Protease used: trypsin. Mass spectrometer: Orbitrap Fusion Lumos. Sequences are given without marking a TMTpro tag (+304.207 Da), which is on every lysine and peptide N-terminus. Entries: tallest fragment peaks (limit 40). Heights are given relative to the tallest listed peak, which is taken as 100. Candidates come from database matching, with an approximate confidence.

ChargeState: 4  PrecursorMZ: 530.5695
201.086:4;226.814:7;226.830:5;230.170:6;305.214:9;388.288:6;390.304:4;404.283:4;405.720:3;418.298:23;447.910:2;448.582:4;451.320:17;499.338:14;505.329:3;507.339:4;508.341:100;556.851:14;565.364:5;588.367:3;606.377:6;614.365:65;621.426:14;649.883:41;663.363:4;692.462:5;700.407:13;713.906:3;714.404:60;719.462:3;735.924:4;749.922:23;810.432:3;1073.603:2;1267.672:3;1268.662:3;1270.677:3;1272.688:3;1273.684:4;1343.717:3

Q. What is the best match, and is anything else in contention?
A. IFKDDAEALGK
Chance of being right: 99%
Could also be: none in contention

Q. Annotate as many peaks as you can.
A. 451.320 (y1), 508.341 (y2), 621.426 (y3), 692.462 (y4), 418.298 (b1), 565.364 (b2), 499.338 (b3++), 556.851 (b4++), 614.365 (b5++), 649.883 (b6++), 714.404 (b7++), 749.922 (b8++), 390.304 (a1), 201.086 (int AE), 663.363 (int KDD), 810.432 (int FKDD), 305.214 (whole tag)